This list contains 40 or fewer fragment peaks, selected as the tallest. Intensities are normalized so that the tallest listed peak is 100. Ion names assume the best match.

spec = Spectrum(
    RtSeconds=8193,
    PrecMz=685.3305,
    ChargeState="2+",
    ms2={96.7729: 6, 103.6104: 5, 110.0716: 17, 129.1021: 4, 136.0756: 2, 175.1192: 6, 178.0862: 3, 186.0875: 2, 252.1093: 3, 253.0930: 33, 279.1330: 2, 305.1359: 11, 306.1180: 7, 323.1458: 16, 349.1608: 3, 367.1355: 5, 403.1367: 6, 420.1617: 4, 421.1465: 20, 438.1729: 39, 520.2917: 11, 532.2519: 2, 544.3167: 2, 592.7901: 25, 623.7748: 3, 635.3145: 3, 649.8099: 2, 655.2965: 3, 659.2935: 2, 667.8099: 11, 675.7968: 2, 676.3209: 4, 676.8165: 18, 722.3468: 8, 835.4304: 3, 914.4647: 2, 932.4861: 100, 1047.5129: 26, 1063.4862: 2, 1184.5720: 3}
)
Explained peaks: 175.1192 [y1], 520.2917 [y4], 635.3145 [y5], 722.3468 [y6], 835.4304 [y7], 932.4861 [y8], 1047.5129 [y9], 1184.5720 [y10], 592.7901 [y10++], 649.8099 [y11++], 186.0875 [b2], 323.1458 [b3], 438.1729 [b4], 305.1359 [b3-H2O], 306.1180 [b3-NH3], 420.1617 [b4-H2O], 421.1465 [b4-NH3], 676.3209 [precursor-H2O++], 676.8165 [precursor-NH3++], 252.1093 [internal NH], 253.0930 [internal HD], 367.1355 [internal NHD], 110.0716 [imm H]
Proposed peptides:
1. ANHDPISDMLTR 99%
Molecular formula: C56H92N18O20S; Matched intensity: 86%; Bonds covered: 9 of 11; Observed mass: 1368.646 Da; Order taken from the database: M9-T11

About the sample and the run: Sample details: organism: Synechococcus; treatment: cyanophage infection. Digestion enzyme: trypsin. Instrument used: Q Exactive. Fragmentation used: HCD.